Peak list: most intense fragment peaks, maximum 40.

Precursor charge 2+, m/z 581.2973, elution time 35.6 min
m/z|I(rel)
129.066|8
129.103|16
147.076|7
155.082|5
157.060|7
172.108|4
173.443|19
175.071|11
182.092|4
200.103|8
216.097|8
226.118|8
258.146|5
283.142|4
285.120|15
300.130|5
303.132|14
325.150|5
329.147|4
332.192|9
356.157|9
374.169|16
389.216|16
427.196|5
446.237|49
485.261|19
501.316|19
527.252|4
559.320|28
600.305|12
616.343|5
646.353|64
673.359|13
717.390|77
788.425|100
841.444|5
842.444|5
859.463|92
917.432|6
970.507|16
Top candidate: SSQAAASLGGGQK
Match confidence: 99%
Could also be: none
Mods: none; Chemical formula: C46H80N16O19; Bond coverage: 9 of 12; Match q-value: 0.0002; Source protein: CDIP transferase, opposite strand (Cdiptos, A0A1D5RM53); Protein positions: 16-28; Taxon: Mus musculus; Precursor neutral mass: 1160.580 Da; Order not fixed by the main ion series: G11-K13
Interpreted peaks:
  129.103 y1-18
  147.076 a2
  157.060 b2-18
  172.108 int QA-28
  175.071 b2
  200.103 int QA
  216.097 int SQ
  258.146 y2-17
  285.120 b3-18
  300.130 int GGGQ
  303.132 b3
  332.192 y3
  356.157 b4-18
  374.169 b4
  389.216 y4
  427.196 b5-18
  446.237 y5
  485.261 y11-18(2+)
  559.320 y6
  646.353 y7
  717.390 y8
  788.425 y9
  842.444 y10-17
  859.463 y10

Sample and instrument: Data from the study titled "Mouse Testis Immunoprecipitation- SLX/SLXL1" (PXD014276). Source species: Mus musculus. Sample conditions: material: testis lysate; treatment: SLX/SLXL1 antibody immunoprecipitation. Digestion: trypsin. Fragmented by HCD.